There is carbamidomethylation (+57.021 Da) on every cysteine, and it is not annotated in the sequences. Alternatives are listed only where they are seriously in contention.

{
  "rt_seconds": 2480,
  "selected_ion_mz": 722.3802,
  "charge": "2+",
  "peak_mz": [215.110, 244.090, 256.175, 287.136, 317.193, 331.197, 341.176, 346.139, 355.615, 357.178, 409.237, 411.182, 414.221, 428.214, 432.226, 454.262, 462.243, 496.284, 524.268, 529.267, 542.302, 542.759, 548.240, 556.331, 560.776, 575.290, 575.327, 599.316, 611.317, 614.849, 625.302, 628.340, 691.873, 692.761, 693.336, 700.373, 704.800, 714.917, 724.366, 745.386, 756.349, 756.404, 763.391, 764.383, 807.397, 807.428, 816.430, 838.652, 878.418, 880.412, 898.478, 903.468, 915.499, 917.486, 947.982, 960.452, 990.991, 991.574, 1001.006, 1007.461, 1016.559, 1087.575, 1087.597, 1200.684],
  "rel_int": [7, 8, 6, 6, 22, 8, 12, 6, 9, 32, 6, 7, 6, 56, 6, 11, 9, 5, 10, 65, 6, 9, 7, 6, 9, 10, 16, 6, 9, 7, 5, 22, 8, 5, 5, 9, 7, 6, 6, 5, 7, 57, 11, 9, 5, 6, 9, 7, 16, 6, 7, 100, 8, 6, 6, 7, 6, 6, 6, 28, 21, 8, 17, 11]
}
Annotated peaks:
317.193 y3 +AAR
432.226 y4 +D
529.267 y5 +P
628.340 y6 +V
756.404 y8 +GA
903.468 y9 +F
1016.559 y10 +L
1087.597 y11 +A
1200.684 y12 +L
244.090 b2 +DQ
357.178 b3 +L
428.214 b4 +A
745.386 b7 +LFG
816.430 b8 +A
915.499 b9 +V
611.317 y6-NH3
411.182 b4-NH3
524.268 b5-NH3
898.478 b9-NH3
Putative peptide: DQLALFGAVPDAAR, secure, 99%
Modified residues: none
Formula: C64H102N18O20
Intensity explained: 57%
Bond coverage: 10 of 13
Protein match: AraC-family transcriptional regulator (CCNA_03055, A0A0H3CBA1)
Residues: 127-140
Precursor neutral mass: 1442.746 Da
Likely co-fragmented peptide: EPVLEDGMLTWR/2 at m/z 723.36, with y3 462.243, y4 575.327, y6 763.391, y7 878.418, y8 1007.461

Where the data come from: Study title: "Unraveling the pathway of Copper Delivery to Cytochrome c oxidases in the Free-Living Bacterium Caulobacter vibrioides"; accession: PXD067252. The sample originates from Caulobacter vibrioides NA1000. Sample conditions: strain: NA1000; material: whole cells. The peptides come from proteins digested with trypsin. Run on timsTOF Pro.